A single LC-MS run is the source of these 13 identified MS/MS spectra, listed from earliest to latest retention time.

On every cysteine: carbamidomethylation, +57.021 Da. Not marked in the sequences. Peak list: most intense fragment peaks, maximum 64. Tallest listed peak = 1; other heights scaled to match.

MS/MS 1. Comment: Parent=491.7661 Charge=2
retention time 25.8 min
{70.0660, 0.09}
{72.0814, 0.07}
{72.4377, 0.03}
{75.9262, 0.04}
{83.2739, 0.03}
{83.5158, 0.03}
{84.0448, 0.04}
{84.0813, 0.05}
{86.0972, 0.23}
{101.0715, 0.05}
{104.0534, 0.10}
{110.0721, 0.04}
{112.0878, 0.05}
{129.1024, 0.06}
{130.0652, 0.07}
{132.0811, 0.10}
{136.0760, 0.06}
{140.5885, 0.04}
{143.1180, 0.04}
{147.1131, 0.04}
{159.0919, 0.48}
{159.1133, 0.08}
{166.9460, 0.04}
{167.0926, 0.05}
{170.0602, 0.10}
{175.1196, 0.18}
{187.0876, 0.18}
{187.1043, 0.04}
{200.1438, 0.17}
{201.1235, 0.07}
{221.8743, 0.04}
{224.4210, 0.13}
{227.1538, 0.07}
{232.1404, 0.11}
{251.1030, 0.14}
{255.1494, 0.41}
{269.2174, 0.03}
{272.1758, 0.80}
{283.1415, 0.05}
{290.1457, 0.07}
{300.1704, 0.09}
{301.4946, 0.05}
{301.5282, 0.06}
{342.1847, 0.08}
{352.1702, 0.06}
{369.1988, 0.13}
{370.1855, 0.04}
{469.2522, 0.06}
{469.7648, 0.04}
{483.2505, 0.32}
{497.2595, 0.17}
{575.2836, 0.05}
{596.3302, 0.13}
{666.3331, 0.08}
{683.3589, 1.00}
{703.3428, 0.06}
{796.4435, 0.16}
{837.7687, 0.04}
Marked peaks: 175.1196: y1, 232.1404: y2, 369.1988: y3, 497.2595: y4, 596.3302: y5, 683.3589: y6, 342.1847: y6++, 796.4435: y7, 300.1704: b2, 352.1702: y3-NH3, 666.3331: y6-NH3, 272.1758: a2, 483.2505: precursor-NH3++, 201.1235: IS internal, 72.0814: Imm-V, 84.0448: Imm-Q-NH3, 86.0972: Imm-L/I, 101.0715: Imm-Q, 110.0721: Imm-H, 112.0878: Imm-R-NH3, 159.0919: Imm-W
Matches:
1. WISVQHGR: high

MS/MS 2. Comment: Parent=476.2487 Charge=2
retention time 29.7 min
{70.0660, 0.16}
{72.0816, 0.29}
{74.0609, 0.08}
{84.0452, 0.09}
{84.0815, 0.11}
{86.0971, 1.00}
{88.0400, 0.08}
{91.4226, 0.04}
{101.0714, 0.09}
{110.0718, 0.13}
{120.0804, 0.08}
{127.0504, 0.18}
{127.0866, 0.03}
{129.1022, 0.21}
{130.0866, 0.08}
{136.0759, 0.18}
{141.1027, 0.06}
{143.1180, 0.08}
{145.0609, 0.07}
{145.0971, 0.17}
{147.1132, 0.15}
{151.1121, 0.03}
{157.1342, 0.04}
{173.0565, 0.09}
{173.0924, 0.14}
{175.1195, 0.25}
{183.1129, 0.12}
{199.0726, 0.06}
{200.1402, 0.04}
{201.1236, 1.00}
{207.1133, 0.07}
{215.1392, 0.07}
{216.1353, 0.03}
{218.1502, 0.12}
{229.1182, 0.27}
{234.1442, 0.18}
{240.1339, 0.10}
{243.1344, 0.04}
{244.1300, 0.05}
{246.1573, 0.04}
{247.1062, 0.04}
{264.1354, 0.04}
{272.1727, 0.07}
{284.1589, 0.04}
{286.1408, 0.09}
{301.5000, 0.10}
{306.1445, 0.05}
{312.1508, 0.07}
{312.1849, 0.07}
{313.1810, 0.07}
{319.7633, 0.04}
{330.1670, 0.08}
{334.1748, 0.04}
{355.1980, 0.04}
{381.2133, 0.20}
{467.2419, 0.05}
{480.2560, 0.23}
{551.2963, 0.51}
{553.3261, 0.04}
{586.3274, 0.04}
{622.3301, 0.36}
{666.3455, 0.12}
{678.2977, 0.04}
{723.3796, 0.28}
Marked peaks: 175.1195: y1, 246.1573: y2, 480.2560: y4, 551.2963: y5, 622.3301: y6, 723.3796: y7, 229.1182: b2, 330.1670: b3, 312.1508: b3-H2O, 88.0400: a1, 201.1236: a2, 467.2419: precursor-H2O++, 145.0971: TA-CO internal, 173.0924: TA internal, 215.1392: LT internal, 244.1300: TAA internal, 306.1445: AAY internal, 74.0609: Imm-T, 86.0971: Imm-L/I, 136.0759: Imm-Y
Matches:
1. DLTAAYAAR: high

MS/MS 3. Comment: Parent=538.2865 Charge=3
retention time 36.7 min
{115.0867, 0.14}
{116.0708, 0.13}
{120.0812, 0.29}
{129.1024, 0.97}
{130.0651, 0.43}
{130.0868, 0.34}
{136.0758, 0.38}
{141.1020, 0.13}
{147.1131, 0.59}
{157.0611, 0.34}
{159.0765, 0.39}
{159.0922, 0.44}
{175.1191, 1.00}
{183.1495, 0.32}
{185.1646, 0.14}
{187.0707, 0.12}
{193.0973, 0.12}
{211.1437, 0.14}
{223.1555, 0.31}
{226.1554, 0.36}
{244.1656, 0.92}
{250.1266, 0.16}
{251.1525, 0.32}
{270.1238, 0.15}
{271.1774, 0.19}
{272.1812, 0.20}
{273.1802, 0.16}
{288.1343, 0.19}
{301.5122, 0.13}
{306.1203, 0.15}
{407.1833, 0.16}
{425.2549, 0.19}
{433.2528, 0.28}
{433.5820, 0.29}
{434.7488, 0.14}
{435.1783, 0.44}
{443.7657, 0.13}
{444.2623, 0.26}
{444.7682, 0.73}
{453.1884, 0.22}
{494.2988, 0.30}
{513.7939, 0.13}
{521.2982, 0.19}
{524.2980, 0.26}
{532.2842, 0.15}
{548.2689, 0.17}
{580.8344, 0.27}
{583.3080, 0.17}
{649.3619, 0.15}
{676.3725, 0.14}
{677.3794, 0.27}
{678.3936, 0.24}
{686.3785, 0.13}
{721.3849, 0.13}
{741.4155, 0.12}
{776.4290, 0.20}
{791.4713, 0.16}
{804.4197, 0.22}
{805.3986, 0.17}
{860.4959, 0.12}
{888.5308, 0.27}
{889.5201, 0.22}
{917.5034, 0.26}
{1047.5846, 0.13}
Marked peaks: 147.1131: y1, 244.1656: y2, 721.3849: y6, 1047.5846: y9, 524.2980: y9++, 580.8344: y10++, 649.3619: y11++, 453.1884: b3, 129.1024: y1-H2O, 130.0868: y1-NH3, 226.1554: y2-H2O, 435.1783: b3-H2O, 548.2689: b4-H2O, 583.3080: b10-H2O++, 288.1343: a2, 532.2842: precursor-H2O+++, 159.0922: Imm-W
Matches:
1. EWHLVARPHGWPK: fairly high

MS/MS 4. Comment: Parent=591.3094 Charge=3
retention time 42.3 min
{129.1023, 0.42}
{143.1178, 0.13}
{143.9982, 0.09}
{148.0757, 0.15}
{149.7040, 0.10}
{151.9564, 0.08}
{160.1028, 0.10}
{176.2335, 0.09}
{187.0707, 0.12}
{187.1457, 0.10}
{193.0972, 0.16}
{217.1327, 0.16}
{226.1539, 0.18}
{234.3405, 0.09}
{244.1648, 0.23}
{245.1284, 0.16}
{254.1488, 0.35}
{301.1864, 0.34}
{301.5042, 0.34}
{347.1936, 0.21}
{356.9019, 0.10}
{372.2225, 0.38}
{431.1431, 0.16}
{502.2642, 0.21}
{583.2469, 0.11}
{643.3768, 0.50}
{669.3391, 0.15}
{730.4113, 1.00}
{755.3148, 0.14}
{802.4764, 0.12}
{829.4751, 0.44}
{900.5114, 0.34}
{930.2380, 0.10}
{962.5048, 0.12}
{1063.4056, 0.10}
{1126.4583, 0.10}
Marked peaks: 244.1648: y2, 301.1864: y3, 372.2225: y4, 643.3768: y7, 730.4113: y8, 829.4751: y9, 900.5114: y10, 129.1023: y1-H2O, 226.1539: y2-H2O, 254.1488: b3-H2O, 755.3148: b8-H2O, 187.0707: AD internal, 431.1431: DGEE internal
Matches:
1. GTLADGEEVAVSGTLAGPK: fairly high

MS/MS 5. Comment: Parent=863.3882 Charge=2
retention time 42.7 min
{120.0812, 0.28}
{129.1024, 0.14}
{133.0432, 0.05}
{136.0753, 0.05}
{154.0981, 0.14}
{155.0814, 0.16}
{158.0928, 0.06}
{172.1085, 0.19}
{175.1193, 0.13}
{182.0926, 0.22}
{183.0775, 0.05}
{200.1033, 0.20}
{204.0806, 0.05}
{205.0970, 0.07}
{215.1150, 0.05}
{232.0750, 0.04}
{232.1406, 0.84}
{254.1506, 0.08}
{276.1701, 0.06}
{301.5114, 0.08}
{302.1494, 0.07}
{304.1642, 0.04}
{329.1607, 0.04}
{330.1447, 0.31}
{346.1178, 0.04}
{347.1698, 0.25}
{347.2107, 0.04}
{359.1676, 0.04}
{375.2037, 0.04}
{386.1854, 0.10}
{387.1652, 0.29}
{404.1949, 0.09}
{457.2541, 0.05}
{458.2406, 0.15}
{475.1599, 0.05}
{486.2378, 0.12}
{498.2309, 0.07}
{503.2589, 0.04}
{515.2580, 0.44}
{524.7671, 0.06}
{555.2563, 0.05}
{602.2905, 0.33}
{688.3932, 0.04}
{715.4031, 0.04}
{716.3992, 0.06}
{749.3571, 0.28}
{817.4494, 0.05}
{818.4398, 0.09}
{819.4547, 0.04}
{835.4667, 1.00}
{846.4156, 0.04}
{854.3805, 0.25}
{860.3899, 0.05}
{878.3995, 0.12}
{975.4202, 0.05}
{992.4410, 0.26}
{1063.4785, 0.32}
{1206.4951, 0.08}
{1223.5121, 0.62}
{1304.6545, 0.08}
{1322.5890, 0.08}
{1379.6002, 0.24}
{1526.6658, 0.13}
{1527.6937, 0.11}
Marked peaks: 175.1193: y1, 232.1406: y2, 515.2580: y5, 602.2905: y6, 749.3571: y7, 878.3995: y8, 992.4410: y9, 1063.4785: y10, 1223.5121: y11, 1322.5890: y12, 1526.6658: y14, 200.1033: b2, 347.1698: b3, 404.1949: b4, 503.2589: b5, 1379.6002: b13, 158.0928: y1-NH3, 215.1150: y2-NH3, 498.2309: y5-NH3, 860.3899: y8-H2O, 975.4202: y9-NH3, 1206.4951: y11-NH3, 182.0926: b2-H2O, 183.0775: b2-NH3, 329.1607: b3-H2O, 330.1447: b3-NH3, 386.1854: b4-H2O, 387.1652: b4-NH3, 486.2378: b5-NH3, 172.1085: a2, 854.3805: precursor-H2O++, 204.0806: CA-CO internal, 205.0970: FG internal, 232.0750: CA internal, 304.1642: FGV internal, 346.1178: CAN internal, 375.2037: AFGV internal, 475.1599: CANE internal, 120.0812: Imm-F, 133.0432: Imm-C(cam)
Matches:
1. QAFGVCANEFSPADGR: high

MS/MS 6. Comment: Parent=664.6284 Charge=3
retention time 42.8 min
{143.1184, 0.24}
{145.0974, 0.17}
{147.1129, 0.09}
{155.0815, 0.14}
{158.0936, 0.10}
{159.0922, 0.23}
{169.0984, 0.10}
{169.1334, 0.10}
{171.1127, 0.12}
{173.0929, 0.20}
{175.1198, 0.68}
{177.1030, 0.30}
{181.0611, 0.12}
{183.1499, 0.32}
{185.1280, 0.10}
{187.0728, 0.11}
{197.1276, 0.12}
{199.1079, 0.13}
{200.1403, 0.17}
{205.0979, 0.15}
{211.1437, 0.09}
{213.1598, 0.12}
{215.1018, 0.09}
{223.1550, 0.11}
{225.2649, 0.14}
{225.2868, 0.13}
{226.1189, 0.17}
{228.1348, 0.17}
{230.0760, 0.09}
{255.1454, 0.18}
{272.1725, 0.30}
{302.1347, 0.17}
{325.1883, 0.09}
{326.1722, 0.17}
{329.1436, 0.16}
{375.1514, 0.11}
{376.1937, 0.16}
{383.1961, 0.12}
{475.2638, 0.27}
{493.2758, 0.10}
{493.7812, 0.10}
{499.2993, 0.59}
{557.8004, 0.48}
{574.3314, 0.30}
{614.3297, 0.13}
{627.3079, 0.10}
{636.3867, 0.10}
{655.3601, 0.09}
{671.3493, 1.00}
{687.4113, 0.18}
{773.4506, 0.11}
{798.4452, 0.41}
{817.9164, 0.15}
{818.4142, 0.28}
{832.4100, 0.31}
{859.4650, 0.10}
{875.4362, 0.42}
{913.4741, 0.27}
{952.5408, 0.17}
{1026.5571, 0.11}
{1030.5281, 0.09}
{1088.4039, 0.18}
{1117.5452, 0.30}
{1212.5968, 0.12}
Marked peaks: 175.1198: y1, 272.1725: y2, 499.2993: y4, 614.3297: y5, 671.3493: y6, 818.4142: y7, 875.4362: y8, 375.1514: b3, 158.0936: y1-NH3, 255.1454: y2-NH3, 230.0760: DGG internal, 325.1883: VQP internal, 159.0922: Imm-W
Matches:
1. MGWQQGEDGGAGFGDVQPR: fairly high
Probable co-eluting peptide: TAEIDPAVLAGDR/2 at m/z 664.35, with 173.0929: b2, 302.1347: b3, 798.4452: y8, 913.4741: y9, 1026.5571: y10

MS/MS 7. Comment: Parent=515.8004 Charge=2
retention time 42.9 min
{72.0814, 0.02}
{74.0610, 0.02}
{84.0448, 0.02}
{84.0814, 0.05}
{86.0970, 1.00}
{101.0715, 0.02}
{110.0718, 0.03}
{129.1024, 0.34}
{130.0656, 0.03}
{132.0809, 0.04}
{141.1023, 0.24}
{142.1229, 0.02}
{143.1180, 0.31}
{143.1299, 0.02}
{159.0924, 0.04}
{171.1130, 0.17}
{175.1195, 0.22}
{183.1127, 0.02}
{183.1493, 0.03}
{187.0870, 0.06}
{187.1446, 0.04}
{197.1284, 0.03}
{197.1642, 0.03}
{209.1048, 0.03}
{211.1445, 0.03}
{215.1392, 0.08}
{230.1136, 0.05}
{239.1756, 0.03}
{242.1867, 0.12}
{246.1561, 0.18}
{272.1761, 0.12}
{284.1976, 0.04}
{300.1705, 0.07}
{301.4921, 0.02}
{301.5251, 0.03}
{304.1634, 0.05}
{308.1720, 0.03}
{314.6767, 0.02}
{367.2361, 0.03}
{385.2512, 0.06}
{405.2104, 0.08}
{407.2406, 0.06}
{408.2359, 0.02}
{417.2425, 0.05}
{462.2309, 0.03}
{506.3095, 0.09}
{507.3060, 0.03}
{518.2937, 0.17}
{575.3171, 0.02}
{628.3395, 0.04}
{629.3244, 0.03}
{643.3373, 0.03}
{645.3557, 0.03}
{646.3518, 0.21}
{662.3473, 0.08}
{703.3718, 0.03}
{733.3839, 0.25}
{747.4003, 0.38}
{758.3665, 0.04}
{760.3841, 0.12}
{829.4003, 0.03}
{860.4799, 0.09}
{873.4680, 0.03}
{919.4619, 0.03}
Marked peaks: 175.1195: y1, 304.1634: y2, 405.2104: y3, 518.2937: y4, 646.3518: y5, 747.4003: y6, 860.4799: y7, 171.1130: b2, 284.1976: b3, 628.3395: y5-H2O, 629.3244: y5-NH3, 314.6767: y5-H2O++, 367.2361: b4-H2O, 143.1180: a2, 187.1446: IT-CO internal, 197.1284: IT-H2O internal, 215.1392: IT internal, 230.1136: TQ internal, 74.0610: Imm-T, 84.0448: Imm-E-H2O, 86.0970: Imm-L/I, 101.0715: Imm-Q
Matches:
1. GLITQLTER: high
Probable co-eluting peptide: LWASLTDAR/2 at m/z 516.78, with 246.1561: y2, 300.1705: b2, 462.2309: y4, 575.3171: y5, 662.3473: y6, 733.3839: y7, 919.4619: y8

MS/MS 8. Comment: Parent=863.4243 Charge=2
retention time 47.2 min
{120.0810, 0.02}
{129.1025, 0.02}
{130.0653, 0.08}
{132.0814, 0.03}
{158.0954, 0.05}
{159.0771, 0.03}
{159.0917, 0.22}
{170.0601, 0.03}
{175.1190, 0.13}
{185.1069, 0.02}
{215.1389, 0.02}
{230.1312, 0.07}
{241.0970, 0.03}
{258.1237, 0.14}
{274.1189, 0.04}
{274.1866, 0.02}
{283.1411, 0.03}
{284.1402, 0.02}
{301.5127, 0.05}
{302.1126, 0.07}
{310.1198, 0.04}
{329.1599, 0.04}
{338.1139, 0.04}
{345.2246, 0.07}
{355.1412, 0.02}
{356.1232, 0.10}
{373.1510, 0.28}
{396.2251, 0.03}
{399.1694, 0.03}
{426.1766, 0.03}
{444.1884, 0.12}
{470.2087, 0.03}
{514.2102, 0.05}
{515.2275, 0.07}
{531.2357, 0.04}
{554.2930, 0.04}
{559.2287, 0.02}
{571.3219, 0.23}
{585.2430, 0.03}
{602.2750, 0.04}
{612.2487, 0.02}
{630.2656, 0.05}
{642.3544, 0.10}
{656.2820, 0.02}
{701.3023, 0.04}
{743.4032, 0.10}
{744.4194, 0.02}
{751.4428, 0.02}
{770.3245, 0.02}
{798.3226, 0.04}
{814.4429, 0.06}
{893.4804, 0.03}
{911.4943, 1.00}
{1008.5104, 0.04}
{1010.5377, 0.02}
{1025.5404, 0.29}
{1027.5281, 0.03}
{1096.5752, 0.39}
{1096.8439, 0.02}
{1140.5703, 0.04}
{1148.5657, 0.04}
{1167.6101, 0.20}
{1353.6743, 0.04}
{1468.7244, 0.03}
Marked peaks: 175.1190: y1, 274.1866: y2, 345.2246: y3, 571.3219: y5, 642.3544: y6, 743.4032: y7, 814.4429: y8, 911.4943: y9, 1025.5404: y10, 1096.5752: y11, 1167.6101: y12, 1353.6743: y13, 1468.7244: y14, 258.1237: b2, 373.1510: b3, 559.2287: b4, 630.2656: b5, 701.3023: b6, 158.0954: y1-NH3, 554.2930: y5-NH3, 893.4804: y9-H2O, 1008.5104: y10-NH3, 355.1412: b3-H2O, 612.2487: b5-H2O, 798.3226: b7-NH3, 230.1312: a2, 531.2357: a4, 602.2750: a5, 274.1189: DW-CO internal, 283.1411: ANP internal, 302.1126: DW internal, 329.1599: WAA internal, 444.1884: ADWA internal, 159.0917: Imm-W
Matches:
1. WADWAANPATAPEAVR: high

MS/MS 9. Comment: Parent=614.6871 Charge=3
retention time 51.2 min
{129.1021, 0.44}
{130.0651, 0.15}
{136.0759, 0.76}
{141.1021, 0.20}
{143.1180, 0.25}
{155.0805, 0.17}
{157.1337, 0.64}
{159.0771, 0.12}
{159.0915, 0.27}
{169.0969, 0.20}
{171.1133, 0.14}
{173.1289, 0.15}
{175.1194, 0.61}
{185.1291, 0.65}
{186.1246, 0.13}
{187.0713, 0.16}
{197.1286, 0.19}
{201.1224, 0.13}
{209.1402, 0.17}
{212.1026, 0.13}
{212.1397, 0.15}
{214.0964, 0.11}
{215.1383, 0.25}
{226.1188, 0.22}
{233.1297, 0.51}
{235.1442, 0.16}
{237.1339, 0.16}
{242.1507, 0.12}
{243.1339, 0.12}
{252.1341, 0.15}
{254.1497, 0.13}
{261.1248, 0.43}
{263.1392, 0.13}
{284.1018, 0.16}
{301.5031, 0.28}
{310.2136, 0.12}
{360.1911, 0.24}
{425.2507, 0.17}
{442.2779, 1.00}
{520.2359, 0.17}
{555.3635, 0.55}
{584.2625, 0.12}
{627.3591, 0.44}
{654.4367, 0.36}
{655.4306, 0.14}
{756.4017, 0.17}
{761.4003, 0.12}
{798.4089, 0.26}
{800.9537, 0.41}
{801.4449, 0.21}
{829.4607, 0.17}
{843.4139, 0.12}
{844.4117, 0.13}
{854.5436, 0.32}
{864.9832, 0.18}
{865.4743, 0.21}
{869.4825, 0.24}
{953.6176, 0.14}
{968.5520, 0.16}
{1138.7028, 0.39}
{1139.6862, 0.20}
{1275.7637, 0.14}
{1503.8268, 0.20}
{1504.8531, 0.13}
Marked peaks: 175.1194: y1, 442.2779: y4, 555.3635: y5, 654.4367: y6, 854.5436: y8, 953.6176: y9, 1138.7028: y11, 1275.7637: y12, 800.9537: y15++, 829.4607: y16++, 864.9832: y17++, 185.1291: b2, 242.1507: b3, 425.2507: y4-NH3, 157.1337: a2, 226.1188: AGP internal, 252.1341: GPP internal, 310.2136: VLP internal, 520.2359: PPMHG internal
Matches:
1. IAGPPMHGQVSLVLPVAR: high

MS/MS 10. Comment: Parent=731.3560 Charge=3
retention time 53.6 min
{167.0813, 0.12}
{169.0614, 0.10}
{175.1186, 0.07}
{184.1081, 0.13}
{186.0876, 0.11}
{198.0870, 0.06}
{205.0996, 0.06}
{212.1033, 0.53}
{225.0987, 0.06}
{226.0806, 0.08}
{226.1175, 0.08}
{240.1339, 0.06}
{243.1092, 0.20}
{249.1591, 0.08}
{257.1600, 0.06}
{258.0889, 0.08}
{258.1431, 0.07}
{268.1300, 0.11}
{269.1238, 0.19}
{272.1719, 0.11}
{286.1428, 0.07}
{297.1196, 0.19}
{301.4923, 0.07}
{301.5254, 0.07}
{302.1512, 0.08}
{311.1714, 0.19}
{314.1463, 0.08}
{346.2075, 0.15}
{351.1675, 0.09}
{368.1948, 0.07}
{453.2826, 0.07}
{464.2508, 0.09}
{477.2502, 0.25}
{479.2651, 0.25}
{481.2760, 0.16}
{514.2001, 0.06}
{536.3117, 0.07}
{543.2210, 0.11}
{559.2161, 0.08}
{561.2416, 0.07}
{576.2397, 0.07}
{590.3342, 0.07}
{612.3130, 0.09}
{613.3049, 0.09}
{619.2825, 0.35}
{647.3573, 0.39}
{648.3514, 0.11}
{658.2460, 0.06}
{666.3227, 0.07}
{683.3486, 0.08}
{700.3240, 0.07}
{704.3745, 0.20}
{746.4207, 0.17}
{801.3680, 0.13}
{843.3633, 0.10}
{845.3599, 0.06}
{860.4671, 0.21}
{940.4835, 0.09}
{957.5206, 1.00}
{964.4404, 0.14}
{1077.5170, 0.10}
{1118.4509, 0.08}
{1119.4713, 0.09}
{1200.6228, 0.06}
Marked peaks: 346.2075: y3, 477.2502: y4, 590.3342: y5, 647.3573: y6, 746.4207: y7, 860.4671: y8, 957.5206: y9, 479.2651: y9++, 186.0876: b2, 243.1092: b3, 314.1463: b4, 576.2397: b6, 257.1600: y2-H2O, 258.1431: y2-NH3, 169.0614: b2-NH3, 225.0987: b3-H2O, 226.0806: b3-NH3, 297.1196: b4-NH3, 559.2161: b6-NH3, 843.3633: b9-H2O, 1118.4509: b12-H2O, 184.1081: PN-CO internal, 212.1033: PN internal, 268.1300: PST-H2O internal, 286.1428: PST internal, 302.1512: GLM internal, 311.1714: VPN internal, 368.1948: PNVG internal, 481.2760: PNVGL internal
Matches:
1. ANGAFDPSTMGSVPNVGLMAQK: high

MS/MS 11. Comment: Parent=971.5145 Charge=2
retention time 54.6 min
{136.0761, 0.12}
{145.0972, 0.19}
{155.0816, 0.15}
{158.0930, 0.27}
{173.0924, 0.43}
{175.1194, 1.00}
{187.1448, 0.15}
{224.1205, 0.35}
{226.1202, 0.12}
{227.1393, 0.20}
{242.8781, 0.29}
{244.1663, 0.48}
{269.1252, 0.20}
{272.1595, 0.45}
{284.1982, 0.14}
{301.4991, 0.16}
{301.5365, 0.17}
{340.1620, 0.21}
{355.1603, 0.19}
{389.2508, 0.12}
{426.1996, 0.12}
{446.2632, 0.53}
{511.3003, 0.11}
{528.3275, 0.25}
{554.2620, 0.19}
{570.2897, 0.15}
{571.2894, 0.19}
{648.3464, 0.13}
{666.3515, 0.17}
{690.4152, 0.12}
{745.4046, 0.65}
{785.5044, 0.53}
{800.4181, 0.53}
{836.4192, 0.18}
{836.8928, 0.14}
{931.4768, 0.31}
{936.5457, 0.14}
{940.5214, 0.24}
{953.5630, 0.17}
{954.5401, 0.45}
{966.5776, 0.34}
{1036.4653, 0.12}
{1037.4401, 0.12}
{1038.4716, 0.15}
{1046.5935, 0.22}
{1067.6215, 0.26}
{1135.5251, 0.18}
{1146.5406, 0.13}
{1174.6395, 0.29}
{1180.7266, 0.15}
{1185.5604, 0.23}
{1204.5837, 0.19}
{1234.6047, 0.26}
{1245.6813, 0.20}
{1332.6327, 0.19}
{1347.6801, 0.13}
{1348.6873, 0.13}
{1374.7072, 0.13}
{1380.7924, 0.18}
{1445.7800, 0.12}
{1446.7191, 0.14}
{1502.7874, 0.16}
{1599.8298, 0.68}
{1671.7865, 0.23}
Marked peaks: 175.1194: y1, 389.2508: y3, 690.4152: y6, 1046.5935: y9, 1174.6395: y10, 1245.6813: y11, 1374.7072: y12, 1445.7800: y13, 1502.7874: y14, 1599.8298: y15, 800.4181: y15++, 173.0924: b2, 272.1595: b3, 158.0930: y1-NH3, 155.0816: b2-H2O, 1234.6047: b13-H2O, 145.0972: a2, 244.1663: a3, 226.1202: APG internal, 355.1603: PGAE internal, 426.1996: PGAEA internal
Matches:
1. TAVAPGAEAQDQLSTLLTR: high

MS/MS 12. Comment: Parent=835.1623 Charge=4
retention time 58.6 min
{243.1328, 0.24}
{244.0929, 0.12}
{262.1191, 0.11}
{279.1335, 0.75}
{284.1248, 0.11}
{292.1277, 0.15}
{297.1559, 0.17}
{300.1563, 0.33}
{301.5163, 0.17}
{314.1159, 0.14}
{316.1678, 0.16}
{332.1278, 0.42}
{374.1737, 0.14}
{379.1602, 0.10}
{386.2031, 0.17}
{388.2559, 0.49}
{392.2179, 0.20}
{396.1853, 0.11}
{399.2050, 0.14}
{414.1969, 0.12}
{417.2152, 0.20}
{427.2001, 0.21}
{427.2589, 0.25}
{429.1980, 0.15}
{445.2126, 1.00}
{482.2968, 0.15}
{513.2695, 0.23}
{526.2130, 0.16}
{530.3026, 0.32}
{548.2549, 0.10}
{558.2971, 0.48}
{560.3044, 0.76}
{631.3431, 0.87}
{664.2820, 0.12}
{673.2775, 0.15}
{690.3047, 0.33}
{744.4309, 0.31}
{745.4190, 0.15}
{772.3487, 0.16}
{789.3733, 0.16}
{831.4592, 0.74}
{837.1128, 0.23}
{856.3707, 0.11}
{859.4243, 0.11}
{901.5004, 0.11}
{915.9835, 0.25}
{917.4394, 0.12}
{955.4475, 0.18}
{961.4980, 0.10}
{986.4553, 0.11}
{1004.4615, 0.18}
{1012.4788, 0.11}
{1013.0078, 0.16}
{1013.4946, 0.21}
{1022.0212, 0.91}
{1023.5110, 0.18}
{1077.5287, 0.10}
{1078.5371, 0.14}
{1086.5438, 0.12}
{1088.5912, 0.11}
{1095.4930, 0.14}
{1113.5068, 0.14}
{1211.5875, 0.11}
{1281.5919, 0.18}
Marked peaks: 388.2559: y4, 560.3044: y6, 631.3431: y7, 316.1678: y7++, 744.4309: y8, 831.4592: y9, 1088.5912: y12, 915.9835: y19++, 1022.0212: y21++, 1013.4946: y29+++, 300.1563: b3, 429.1980: b4, 690.3047: b6, 789.3733: b7, 917.4394: b8, 1004.4615: b9, 1013.0078: y21-H2O++, 1077.5287: y22-NH3++, 526.2130: b5-NH3, 673.2775: b6-NH3, 772.3487: b7-NH3, 986.4553: b9-H2O, 243.1328: LE internal, 244.0929: EN internal, 262.1191: NF internal, 284.1248: PDA internal, 292.1277: YQ internal, 379.1602: QSY internal
Matches:
1. DALENFVQSYQPDAASREEVGTVSLAGDGIAK: fairly high

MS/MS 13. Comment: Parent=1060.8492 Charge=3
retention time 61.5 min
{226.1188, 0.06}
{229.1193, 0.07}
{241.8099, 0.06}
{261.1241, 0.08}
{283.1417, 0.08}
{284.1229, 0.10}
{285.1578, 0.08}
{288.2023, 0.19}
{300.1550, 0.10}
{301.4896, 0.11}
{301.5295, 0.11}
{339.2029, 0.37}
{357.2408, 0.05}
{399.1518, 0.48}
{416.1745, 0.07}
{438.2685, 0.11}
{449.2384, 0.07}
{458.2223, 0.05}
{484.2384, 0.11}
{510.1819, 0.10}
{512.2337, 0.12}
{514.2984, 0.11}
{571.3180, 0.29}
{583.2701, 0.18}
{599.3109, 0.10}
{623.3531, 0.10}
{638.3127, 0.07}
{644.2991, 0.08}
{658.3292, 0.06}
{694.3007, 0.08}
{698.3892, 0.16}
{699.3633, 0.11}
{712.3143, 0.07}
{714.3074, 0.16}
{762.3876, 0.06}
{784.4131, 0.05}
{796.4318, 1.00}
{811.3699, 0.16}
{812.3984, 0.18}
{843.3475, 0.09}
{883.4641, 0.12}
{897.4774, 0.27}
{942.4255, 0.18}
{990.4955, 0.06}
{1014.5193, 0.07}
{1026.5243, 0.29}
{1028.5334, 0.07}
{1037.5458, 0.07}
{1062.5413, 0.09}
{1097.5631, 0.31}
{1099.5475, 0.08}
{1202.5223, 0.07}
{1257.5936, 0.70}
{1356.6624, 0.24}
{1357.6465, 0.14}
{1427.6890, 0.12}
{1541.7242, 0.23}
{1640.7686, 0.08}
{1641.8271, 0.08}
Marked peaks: 288.2023: y2, 514.2984: y4, 571.3180: y5, 796.4318: y7, 897.4774: y8, 449.2384: y8++, 1026.5243: y9, 1097.5631: y10, 1257.5936: y11, 1356.6624: y12, 1427.6890: y13, 1541.7242: y14, 229.1193: b2, 512.2337: b5, 811.3699: b8, 942.4255: b9, 1202.5223: b11, 812.3984: y15-NH3++, 1062.5413: y19-H2O++, 484.2384: a5, 226.1188: PQ internal, 261.1241: PY internal, 283.1417: PQG internal, 284.1229: PDA internal, 285.1578: VNA internal, 300.1550: ADL internal, 339.2029: PLQ internal, 399.1518: PDAD internal, 438.2685: PLQV internal, 583.2701: PDADLA internal, 623.3531: PLQVNA internal, 698.3892: PYPLQV internal
Matches:
1. VEPDADLAMPYPLQVNAVCAETPQGPELR: high

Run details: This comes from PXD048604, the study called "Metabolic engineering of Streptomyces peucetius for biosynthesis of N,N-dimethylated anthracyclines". The biological material was derived from Streptomyces peucetius subsp. caesius. The peptides come from proteins digested with trypsin. Instrument and fragmentation method: Q Exactive HF, HCD.